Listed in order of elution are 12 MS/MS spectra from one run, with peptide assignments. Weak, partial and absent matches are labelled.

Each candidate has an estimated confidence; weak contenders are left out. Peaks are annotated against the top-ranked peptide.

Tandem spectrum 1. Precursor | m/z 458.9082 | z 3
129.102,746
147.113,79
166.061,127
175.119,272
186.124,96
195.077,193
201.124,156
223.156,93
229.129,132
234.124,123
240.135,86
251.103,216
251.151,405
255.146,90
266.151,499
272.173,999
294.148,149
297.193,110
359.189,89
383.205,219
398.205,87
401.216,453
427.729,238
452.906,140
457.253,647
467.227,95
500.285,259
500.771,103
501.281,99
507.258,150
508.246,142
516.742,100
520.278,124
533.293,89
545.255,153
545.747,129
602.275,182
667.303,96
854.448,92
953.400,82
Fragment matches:
147.113  y1+ +K
533.293  y4+ +EKE
129.102  y1-H2O+
500.771  y8-H2O++
452.906  precursor-H2O+++
ID: ENIEKDIEKEK
P(correct): 0.60

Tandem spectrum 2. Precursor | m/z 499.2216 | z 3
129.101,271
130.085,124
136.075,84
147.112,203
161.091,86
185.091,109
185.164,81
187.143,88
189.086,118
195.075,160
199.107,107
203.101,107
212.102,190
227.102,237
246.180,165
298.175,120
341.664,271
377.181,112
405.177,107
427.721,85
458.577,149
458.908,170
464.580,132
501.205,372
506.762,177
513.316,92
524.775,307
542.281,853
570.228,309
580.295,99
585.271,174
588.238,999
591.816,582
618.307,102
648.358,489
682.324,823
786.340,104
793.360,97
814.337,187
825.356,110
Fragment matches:
147.112  y1+ +K
585.271  y5+
682.324  y6+ +P
341.664  y6++
501.205  b4+
588.238  b5+ +S
814.337  b7+ +PE
129.101  y1-H2O+
130.085  y1-NH3+
793.360  y7-H2O+
570.228  b5-H2O+
786.340  a7+
405.177  int(PSGY)
136.075  imm. Y
ID: RNDDSPEPSGYMK
P(correct): 0.90

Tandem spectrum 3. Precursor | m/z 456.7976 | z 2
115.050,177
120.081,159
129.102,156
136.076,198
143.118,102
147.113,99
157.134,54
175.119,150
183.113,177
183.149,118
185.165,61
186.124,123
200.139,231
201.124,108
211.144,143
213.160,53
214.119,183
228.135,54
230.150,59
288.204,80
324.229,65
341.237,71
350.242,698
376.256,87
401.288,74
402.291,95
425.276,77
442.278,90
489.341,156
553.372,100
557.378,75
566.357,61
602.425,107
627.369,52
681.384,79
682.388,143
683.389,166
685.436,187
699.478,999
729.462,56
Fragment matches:
147.113  y1+ +K
699.478  y6+
350.242  y6++
214.119  b2+ +NV
129.102  y1-H2O+
186.124  a2+
ID: NVVIQLVK
P(correct): 0.50

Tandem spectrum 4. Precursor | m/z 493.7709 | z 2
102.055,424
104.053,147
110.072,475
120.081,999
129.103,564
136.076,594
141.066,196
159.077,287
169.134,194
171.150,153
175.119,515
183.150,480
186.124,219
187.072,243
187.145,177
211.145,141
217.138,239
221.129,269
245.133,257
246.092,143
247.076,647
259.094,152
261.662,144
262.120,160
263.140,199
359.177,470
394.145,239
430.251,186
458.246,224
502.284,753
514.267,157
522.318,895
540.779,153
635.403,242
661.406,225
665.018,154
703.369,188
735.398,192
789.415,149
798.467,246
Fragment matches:
175.119  y1+ +R
502.284  y4+ +PMV
259.094  b2+ +EE
102.055  a1+
104.053  imm. M
ID: EELLPMVR
P(correct): 0.90

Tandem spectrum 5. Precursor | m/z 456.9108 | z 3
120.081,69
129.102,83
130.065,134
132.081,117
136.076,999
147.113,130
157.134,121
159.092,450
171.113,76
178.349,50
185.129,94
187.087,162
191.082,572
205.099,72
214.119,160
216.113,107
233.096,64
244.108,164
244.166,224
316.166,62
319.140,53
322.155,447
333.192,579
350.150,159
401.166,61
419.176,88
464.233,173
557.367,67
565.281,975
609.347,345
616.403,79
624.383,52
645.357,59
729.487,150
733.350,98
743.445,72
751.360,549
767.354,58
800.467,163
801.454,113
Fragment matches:
609.347  y5+
244.108  b2+ +GW
216.113  a2+
120.081  imm. F
159.092  imm. W
ID: GWVGFNVPISHR
P(correct): 0.60

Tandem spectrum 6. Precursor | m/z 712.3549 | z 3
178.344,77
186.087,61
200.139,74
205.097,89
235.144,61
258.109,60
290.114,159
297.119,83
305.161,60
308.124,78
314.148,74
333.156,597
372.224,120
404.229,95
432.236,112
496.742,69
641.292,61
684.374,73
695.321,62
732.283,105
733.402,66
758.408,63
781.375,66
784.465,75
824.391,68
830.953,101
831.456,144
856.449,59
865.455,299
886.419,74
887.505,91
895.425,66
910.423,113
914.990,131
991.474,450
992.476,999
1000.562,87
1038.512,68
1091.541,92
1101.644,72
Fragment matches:
372.224  y4+
830.953  y16++
297.119  b3-H2O+
831.456  y16++ iso1
ID: EANC[+57.0215]PVVADITHSLQQPAGK
P(correct): 0.60

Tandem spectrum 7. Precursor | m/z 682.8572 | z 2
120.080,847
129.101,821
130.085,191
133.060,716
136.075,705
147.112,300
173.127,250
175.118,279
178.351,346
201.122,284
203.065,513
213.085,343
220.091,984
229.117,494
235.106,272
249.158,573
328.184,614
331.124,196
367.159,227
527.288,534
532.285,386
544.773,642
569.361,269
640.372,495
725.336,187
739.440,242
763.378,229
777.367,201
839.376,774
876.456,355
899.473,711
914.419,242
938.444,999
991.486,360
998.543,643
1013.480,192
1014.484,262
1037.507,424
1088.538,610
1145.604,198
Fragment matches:
175.118  y1+ +R
725.336  y6+
839.376  y7+ +N
938.444  y8+ +V
1037.507  y9+ +V
229.117  b2+ +ID
328.184  b3+ +V
201.122  a2+
120.080  imm. F
ID: IDVVVNC[+57.0215]SGVFR
P(correct): 0.99

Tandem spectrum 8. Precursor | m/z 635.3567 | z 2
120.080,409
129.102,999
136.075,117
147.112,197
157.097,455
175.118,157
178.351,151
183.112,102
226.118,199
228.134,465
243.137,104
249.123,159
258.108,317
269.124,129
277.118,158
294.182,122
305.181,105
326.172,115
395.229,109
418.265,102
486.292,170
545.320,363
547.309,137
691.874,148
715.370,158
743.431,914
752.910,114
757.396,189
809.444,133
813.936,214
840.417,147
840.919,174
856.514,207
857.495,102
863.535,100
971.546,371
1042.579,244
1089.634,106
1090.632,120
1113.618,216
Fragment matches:
147.112  y1+ +K
305.181  y3+ +TG
418.265  y4+ +L
547.309  y5+ +E
743.431  y7+ +PV
856.514  y8+ +L
971.546  y9+ +D
1042.579  y10+ +A
1113.618  y11+ +A
157.097  b2+ +GV
228.134  b3+ +A
129.102  a2+
258.108  int(AAD)
326.172  int(DLP)
ID: GVAADLPVELTGK
P(correct): 0.99

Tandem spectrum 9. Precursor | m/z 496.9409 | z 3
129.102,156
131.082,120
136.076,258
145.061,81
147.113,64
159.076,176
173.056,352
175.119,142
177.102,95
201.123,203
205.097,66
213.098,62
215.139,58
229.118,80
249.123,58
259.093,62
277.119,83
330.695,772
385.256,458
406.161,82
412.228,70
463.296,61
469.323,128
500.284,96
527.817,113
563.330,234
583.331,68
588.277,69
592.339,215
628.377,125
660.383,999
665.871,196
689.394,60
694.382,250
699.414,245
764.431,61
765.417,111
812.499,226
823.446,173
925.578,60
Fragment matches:
175.119  y1+ +R
385.256  y3+ +PL
500.284  y4+ +D
628.377  y5+ +K
699.414  y6+ +A
812.499  y7+ +L
925.578  y8+ +I
463.296  y8++
527.817  y9++ +E
592.339  y10++ +E
665.871  y11++ +F
694.382  y12++ +G
159.076  b2+ +TG
583.331  y10-H2O++
131.082  a2+
406.161  int(FEE)
ID: TGFEEILAKDPLR
P(correct): 0.99

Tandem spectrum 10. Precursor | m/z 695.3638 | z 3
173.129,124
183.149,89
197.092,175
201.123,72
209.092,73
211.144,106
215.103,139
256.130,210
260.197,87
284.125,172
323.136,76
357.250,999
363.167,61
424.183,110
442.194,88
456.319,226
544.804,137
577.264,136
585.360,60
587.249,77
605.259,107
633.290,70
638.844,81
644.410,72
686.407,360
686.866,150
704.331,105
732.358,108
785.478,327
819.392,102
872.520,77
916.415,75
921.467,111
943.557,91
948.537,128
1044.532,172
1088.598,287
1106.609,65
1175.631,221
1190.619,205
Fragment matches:
1044.532  y8+
921.467  y15++
ID: NKPLYSHSLPC[+57.0215]IEAWLR
P(correct): 0.60

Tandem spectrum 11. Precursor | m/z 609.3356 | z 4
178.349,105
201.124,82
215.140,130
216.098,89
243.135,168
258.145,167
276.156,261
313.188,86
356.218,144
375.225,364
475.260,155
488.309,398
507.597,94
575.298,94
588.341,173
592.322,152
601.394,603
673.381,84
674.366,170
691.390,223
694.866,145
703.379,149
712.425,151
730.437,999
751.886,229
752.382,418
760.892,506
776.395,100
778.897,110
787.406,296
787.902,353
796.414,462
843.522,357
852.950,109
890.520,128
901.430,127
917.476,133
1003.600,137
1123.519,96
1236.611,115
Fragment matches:
276.156  y2+ +EK
375.225  y3+ +V
488.309  y4+ +L
601.394  y5+ +L
730.437  y6+ +E
843.522  y7+ +L
592.322  b5+
691.390  b6+ +V
703.379  b13++
760.892  b14++ +D
507.597  b14+++
796.414  b15++ +A
852.950  b16++ +L
917.476  b17++ +E
258.145  y2-H2O+
712.425  y6-H2O+
575.298  b5-NH3+
673.381  b6-H2O+
674.366  b6-NH3+
694.866  b13-NH3++
751.886  b14-H2O++
752.382  b14-NH3++
787.406  b15-H2O++
787.902  b15-NH3++
215.140  int(LE-CO)
243.135  int(LE)
313.188  int(KPS)
356.218  int(LEL)
ID: QNLHVVKPSTSVDDALELLVEK
P(correct): 0.90

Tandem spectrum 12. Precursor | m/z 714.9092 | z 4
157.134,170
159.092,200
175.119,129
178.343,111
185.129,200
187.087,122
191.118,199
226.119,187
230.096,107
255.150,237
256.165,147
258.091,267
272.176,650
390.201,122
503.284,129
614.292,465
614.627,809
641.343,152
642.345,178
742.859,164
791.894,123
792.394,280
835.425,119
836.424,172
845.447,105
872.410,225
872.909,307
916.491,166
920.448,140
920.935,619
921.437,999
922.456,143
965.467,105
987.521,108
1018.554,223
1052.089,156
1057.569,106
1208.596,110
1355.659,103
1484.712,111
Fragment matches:
845.447  y8+
916.491  y9+ +A
987.521  y10+ +A
1052.089  y20++
185.129  b2+ +AL
256.165  b3+ +A
157.134  a2+
ID: ALALGASGIFIGRPVVFSLAAEGEAGVRK
P(correct): 0.60

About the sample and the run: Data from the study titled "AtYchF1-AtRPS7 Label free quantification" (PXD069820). The sample is from Arabidopsis thaliana. The sample: material: whole seedlings; time: 11 days old. The proteins underwent trypsin digestion. Recorded with HCD fragmentation (instrument: Orbitrap Fusion Lumos).